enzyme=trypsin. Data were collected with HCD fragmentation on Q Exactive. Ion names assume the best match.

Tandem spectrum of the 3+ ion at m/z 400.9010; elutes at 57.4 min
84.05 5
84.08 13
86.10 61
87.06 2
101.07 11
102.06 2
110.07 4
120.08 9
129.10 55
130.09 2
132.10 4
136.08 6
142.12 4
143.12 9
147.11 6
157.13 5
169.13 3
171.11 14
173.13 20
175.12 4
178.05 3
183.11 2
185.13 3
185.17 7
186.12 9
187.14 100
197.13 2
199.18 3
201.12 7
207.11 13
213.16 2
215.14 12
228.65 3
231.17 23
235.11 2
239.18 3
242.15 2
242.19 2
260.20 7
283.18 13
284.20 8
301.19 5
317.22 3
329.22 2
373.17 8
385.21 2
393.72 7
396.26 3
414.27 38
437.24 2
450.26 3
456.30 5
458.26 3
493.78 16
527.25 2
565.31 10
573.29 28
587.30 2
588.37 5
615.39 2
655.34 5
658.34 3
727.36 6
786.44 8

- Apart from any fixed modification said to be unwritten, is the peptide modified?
  No modification to report.

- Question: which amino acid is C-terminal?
  L/I = leucine or isoleucine.

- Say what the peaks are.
  - 132.10: y1
- 260.20: y2
- 317.22: y3
- 414.27: y4
- 658.34: y6
- 786.44: y7
- 393.72: y7++
- 450.26: y8++
- 493.78: y9++
- 215.14: b2
- 242.19: y2-H2O
- 396.26: y4-H2O
- 197.13: b2-H2O
- 385.21: b7-H2O++
- 187.14: a2
- 173.13: int. IS-CO
- 183.11: int. IS-H2O
- 186.12: int. GK
- 201.12: int. IS
- 283.18: int. PGK
- 329.22: int. SLK
- 373.17: int. KED
- 458.26: int. SLKE
- 84.05: imm E-H2O
- 84.08: imm K-NH3
- 86.10: imm L/I
- 102.06: imm E

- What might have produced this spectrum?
  TISLKEDPGKL (99%)

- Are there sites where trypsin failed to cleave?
  The sequence shows 2: after K5 and K10.

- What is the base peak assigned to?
  Ion: a2. m/z: 187.14. Corresponds to the first 2 residues (TI), charge 1+, minus CO.

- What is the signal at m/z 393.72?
  m/z 393.72 corresponds to y7++, i.e. the last 7 residues (KEDPGKL), charge 2+.